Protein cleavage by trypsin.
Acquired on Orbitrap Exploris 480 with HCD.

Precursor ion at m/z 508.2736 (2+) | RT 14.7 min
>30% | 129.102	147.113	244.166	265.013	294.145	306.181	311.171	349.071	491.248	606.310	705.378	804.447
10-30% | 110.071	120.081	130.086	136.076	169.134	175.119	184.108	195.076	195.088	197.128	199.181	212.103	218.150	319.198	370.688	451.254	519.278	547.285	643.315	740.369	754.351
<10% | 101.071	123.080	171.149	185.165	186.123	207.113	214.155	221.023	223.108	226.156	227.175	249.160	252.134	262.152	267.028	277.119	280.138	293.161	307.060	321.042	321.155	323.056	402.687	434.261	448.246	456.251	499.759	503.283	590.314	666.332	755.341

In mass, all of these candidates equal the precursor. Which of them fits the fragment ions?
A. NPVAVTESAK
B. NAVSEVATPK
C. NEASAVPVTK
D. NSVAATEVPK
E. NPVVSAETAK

Select E (NPVVSAETAK). The b and y ion matches total 7 for A, 3 for B, 2 for C, 3 for D and 11 for E.

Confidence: 0.99
Matched peaks: 705.38 y7; 606.31 y6; 129.10 y1-H2O; 311.17 b3; 804.45 y8; 147.11 y1; 294.15 b3-NH3; 451.25 y9^2; 197.13 internal PV; 169.13 internal PV-CO; 519.28 y5; 212.10 b2; 184.11 a2; 319.20 y3; 218.15 y2; 195.08 b2-NH3; 130.09 y1-NH3; 499.76 precursor-NH3^2; 448.25 y4; 293.16 b3-H2O